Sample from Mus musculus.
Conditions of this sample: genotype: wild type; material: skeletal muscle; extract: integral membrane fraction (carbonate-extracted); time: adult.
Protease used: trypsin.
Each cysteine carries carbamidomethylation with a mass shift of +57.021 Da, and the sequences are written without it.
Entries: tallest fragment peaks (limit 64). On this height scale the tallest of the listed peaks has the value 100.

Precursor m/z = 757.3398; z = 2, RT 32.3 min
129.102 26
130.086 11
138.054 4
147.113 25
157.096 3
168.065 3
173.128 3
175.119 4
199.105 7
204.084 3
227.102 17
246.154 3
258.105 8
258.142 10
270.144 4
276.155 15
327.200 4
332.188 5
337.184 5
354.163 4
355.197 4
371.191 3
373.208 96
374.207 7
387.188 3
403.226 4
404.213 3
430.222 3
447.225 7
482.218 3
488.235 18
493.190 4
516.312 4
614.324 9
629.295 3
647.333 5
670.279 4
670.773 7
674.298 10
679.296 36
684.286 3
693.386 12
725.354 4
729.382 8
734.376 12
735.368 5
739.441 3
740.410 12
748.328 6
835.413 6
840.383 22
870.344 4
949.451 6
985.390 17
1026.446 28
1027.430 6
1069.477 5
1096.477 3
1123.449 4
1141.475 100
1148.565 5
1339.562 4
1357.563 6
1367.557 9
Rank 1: GVPGREEDADDPEK
Confidence: 0.99
Calculated monoisotopic mass: 1512.6692 Da; Intensity explained: 65%; Backbone bonds with an ion: 7 of 13; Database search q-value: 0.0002; Organism: Mus musculus; Neutral mass: 1512.665 Da
Labelled peaks:
129.10 a2+
130.09 y1-NH3+
147.11 y1+
157.10 b2+
199.11 int PE-CO
227.10 int PE
258.14 y2-H2O+
276.16 y2+
355.20 y3-H2O+
373.21 y3+
488.24 y4+
674.30 y6+
679.30 y12++
684.29 b13++
725.35 b7+
840.38 b8+
1026.45 b10+
1141.48 b11+
1339.56 y12-H2O+
1367.56 b13+